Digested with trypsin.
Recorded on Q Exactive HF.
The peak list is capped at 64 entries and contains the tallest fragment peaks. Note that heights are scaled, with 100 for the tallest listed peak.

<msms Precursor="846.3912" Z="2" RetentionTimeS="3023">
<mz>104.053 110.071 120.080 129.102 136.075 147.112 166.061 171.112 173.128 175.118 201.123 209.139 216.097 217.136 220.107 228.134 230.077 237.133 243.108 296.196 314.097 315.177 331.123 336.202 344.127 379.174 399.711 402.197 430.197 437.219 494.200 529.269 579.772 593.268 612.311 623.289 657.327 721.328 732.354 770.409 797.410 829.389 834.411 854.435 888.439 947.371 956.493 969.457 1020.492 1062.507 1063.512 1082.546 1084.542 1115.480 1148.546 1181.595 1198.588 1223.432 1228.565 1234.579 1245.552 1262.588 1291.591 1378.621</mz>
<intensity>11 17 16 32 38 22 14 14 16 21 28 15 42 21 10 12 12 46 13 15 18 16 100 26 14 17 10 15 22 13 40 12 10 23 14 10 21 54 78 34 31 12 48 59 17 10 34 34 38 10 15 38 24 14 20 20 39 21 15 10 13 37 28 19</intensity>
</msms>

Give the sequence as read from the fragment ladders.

The precursor sits at m/z 846.3912 with charge 2+, so the neutral mass is 1690.768 Da.

The y series goes from the C-terminus, and its starting value is water plus a proton (19.018):
y1 175.118: +156.100 = R
y3 379.174: +204.056 = a gap that could be G + M(+15.99)
y4 494.200: +115.026 = D
y5 593.268: +99.068 = V
y6 721.328: +128.060 = Q
y7 834.411: +113.083 = L/I
y8 1020.492: +186.081 = W
y9 1148.546: +128.054 = Q
y10 1262.588: +114.042 = N
From the last y ion up to MH+: 429.19 = a stretch that the mass alone does not identify

b series, read from the N-terminus, beginning at a proton (1.007):
b2 216.097: +215.090 = a gap that could be N + T, or Q + S
b3 331.123: +115.026 = D
b4 430.197: +99.074 = V
b? 1198.588: +768.391 = a stretch that the mass alone does not identify

From these steps alone: [gap 215.090]DVNQWLQVD[gap 204.056]R. L = Leu or Ile.

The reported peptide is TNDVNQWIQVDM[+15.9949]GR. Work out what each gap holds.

Gap 215.090 -> TN (215.091)
Gap 204.056 -> M[+15.9949]G (204.057)
The peptide's calculated mass is 1690.773 Da.

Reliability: secure, 99%
Annotation:
175.118  y_1
379.174  y_3
494.200  y_4
593.268  y_5
721.328  y_6
834.411  y_7
1020.492  y_8
1148.546  y_9
1262.588  y_10
216.097  b_2
331.123  b_3
430.197  b_4
1198.588  b_10
315.177  y_3-CH4SO
529.269  y_5-CH4SO
657.327  y_6-CH4SO
770.409  y_7-CH4SO
956.493  y_8-CH4SO
1084.542  y_9-CH4SO
1245.552  y_10-NH3
623.289  y_10-NH3^2+
314.097  b_3-NH3
402.197  a_4
104.053  imm M